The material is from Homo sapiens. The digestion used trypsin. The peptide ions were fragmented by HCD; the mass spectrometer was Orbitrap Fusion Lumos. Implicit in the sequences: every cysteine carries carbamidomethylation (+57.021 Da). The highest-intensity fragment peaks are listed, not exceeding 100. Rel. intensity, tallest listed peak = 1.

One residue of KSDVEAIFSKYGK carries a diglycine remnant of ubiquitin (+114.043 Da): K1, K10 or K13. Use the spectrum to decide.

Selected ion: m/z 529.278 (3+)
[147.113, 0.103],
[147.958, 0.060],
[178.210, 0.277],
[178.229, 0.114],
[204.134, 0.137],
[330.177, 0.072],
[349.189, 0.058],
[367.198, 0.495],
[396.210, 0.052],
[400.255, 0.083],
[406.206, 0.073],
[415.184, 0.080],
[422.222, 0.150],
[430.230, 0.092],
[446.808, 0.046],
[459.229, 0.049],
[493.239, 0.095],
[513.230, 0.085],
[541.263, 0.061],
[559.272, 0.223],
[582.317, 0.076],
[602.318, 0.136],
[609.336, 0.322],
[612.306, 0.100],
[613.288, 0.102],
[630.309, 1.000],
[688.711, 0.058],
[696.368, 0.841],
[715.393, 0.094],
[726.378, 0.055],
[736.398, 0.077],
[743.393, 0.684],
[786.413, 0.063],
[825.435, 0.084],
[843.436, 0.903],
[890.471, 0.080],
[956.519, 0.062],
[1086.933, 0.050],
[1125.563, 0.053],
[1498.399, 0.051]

ion(s): y1 at 147.113, y2 at 204.134 and y3 at 367.198 | fits: K10 | does not fit: K13. b6 at 630.309, y5 at 696.368 and y6 at 843.436 can be explained by K10 but not by K1. K10 is the site: KSDVEAIFSK[+114.0429]YGK.

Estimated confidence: secure, 99%
What each peak is: 147.113 y1; 204.134 y2; 367.198 y3; 609.336 y4; 696.368 y5; 843.436 y6; 422.222 y6++; 956.519 y7; 430.230 b4; 559.272 b5; 630.309 b6; 743.393 b7; 349.189 y3-H2O; 541.263 b5-H2O; 613.288 b6-NH3; 602.318 a6; 330.177 internal SK[+114.0429]; 406.206 internal K[+114.0429]Y; 415.184 internal DVEA; 493.239 internal SK[+114.0429]Y